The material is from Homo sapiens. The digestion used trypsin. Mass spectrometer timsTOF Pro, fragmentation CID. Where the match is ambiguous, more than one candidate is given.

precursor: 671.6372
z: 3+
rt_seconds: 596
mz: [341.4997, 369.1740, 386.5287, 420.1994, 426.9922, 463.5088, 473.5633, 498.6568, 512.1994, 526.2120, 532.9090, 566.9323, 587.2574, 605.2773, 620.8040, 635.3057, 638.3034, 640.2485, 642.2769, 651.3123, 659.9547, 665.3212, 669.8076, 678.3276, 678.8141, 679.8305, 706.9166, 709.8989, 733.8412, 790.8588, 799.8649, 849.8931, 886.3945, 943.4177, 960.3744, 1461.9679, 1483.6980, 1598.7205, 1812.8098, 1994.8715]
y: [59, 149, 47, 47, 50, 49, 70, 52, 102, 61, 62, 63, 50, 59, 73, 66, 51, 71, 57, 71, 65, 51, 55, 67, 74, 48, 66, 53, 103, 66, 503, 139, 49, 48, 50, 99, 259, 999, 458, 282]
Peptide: EADVDQDGRVNYEEFAR [90%]
Mods: none
Molecular formula: C84H125N25O33
Calculated monoisotopic mass: 2011.8872 Da
Mass error: +1.3 ppm
Intensity explained: 57%
Cleavages seen: 6 of 16
Peaks accounted for: y5 at 651.3123, y10 2+ at 620.8040, y11 2+ +D at 678.3276, y12 +Q at 1483.6980, y13 +D at 1598.7205, y13 2+ at 799.8649, y15 +DV at 1812.8098, y11-NH3 2+ at 669.8076, y12-NH3 2+ at 733.8412, y13-H2O 2+ at 790.8588, b5-H2O at 512.1994